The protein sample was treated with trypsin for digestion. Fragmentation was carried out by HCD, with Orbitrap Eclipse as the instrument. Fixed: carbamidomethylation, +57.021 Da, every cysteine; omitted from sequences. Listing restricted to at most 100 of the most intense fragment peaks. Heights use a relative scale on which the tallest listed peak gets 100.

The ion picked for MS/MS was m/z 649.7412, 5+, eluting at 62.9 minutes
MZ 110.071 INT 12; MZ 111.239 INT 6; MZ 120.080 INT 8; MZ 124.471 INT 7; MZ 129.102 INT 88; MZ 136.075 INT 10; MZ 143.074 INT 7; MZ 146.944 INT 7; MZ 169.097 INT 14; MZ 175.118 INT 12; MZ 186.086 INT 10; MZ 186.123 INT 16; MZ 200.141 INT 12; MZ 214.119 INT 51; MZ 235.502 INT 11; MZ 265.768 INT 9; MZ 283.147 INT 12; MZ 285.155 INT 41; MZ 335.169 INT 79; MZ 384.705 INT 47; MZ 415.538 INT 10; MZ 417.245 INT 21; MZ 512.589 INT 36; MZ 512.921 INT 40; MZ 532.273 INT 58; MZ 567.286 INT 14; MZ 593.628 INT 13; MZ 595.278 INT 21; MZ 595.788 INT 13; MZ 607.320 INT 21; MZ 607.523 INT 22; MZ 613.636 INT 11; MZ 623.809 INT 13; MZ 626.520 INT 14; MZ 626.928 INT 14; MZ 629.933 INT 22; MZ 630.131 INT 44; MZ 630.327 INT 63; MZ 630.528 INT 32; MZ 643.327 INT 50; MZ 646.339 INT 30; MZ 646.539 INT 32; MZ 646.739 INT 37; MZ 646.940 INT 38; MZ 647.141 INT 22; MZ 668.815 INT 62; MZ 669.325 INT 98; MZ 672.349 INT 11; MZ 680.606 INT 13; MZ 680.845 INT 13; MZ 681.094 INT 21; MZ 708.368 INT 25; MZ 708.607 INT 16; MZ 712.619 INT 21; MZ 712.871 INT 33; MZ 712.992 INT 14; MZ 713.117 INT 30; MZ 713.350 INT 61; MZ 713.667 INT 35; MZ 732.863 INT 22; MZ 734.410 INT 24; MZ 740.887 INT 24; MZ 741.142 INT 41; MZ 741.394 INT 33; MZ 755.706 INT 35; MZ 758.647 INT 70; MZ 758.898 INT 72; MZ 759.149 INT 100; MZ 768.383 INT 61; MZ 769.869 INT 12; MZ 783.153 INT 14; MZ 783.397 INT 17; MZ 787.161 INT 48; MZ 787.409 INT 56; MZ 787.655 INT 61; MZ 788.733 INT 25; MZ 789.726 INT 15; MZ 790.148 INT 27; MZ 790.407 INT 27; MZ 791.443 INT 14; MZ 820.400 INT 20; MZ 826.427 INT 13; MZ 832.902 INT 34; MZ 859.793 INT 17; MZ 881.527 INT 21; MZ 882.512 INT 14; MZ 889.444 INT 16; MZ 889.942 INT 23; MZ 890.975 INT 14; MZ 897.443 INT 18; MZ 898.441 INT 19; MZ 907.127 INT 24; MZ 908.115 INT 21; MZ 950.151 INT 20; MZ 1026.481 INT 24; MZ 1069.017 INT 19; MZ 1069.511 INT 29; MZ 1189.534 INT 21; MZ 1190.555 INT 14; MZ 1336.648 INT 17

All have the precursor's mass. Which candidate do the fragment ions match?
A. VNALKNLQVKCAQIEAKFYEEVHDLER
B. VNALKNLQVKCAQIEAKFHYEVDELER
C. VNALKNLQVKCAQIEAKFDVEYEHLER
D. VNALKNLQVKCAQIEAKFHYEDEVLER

Option A. A count of matched b and y ions gives 27 for A, 20 for B, 20 for C and 20 for D.

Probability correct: 99%
Peak identities: imm. H = 110.07 | imm. F = 120.08 | imm. Y = 136.08 | y1 = 175.12 | a2 = 186.12 | b2 = 214.12 | b3 = 285.16 | y5 2+ = 335.17 | y6 2+ = 384.71 | y3 = 417.25 | y12 3+ = 512.59 | y12 3+ iso1 = 512.92 | y4 = 532.27 | y9 2+ = 595.28 | y26 5+ = 629.93 | y26 5+ iso1 = 630.13 | y26 5+ iso2 = 630.33 | y26 5+ iso3 = 630.53 | prec-NH3 5+ = 646.34 | prec-NH3 5+ iso1 = 646.54 | prec-NH3 5+ iso2 = 646.74 | prec-NH3 5+ iso3 = 646.94 | y10 2+ = 668.82 | y5 = 669.33 | y17 3+ = 712.99 | y11 2+ = 732.86 | b13 2+ = 734.41 | y18 3+ = 755.71 | y12 2+ = 768.38 | y19 3+ = 788.73 | b21 3+ = 826.43 | y13 2+ = 832.90 | b8 = 881.53 | y14 2+ = 889.44 | y14 2+ iso1 = 889.94 | b16 2+ = 890.98 | y7 = 897.44 | y7 iso1 = 898.44 | y22 3+ = 907.13 | y8 = 1026.48 | y17 2+ = 1069.02 | y17 2+ iso1 = 1069.51 | y9 = 1189.53